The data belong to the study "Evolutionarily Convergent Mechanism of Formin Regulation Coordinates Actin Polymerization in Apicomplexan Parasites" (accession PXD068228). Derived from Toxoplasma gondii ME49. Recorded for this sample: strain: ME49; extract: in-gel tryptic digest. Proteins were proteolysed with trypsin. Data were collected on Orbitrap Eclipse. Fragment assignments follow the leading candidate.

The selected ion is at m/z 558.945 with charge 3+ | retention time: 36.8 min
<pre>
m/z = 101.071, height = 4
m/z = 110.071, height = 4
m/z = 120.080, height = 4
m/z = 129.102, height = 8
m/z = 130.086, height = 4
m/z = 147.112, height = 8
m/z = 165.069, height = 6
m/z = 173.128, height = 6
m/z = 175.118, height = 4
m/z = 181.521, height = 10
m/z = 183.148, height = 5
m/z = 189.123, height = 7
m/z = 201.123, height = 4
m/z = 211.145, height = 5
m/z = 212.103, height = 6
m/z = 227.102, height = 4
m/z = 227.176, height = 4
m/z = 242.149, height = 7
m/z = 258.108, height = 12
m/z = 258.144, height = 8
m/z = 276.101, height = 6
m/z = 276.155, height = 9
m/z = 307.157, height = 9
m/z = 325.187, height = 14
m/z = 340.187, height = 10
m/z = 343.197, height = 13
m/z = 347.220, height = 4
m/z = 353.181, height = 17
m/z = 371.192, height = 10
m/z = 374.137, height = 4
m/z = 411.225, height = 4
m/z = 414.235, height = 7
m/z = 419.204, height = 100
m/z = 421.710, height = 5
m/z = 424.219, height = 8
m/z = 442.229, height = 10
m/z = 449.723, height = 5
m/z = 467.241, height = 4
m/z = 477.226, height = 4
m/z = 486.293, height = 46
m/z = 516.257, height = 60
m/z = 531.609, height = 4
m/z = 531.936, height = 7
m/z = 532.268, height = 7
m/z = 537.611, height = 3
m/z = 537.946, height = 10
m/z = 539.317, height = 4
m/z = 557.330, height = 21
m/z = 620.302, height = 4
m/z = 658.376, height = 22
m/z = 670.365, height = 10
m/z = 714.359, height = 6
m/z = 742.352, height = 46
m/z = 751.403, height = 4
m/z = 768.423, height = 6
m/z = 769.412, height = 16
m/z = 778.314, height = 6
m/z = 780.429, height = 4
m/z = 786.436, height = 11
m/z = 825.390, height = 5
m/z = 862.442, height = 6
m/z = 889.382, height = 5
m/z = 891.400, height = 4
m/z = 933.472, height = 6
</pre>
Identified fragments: 101.071 (imm. Q), 120.080 (imm. F), 129.102 (y1-H2O), 130.086 (y1-NH3), 147.112 (y1), 183.148 (internal-PL-CO), 211.145 (internal-PL), 227.102 (internal-PE), 258.144 (y2-H2O), 276.101 (internal-M(+15.99)Q), 276.155 (y2), 307.157 (b5++), 340.187 (internal-PLE), 374.137 (internal-PEM(+15.99)), 411.225 (internal-APLE), 419.204 (b3), 467.241 (y8++), 486.293 (y4), 516.257 (b4), 537.611 (parent-CH4SO+++), 539.317 (y5-H2O), 557.330 (y5), 620.302 (y11-NH3++), 658.376 (y6), 714.359 (a6), 742.352 (b6), 768.423 (y7-H2O), 769.412 (y7-NH3), 786.436 (y7), 825.390 (b7-CH4SO), 889.382 (b7), 933.472 (y8)
Best candidate: RFDPPEM(+15.99)QTAPLEK, 99%
Monoisotopic mass: 1673.8083 Da | Matched intensity: 67% | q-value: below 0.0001 | Taxon: Toxoplasma gondii | Order not fixed by the main ion series: R1-D3, P11-L12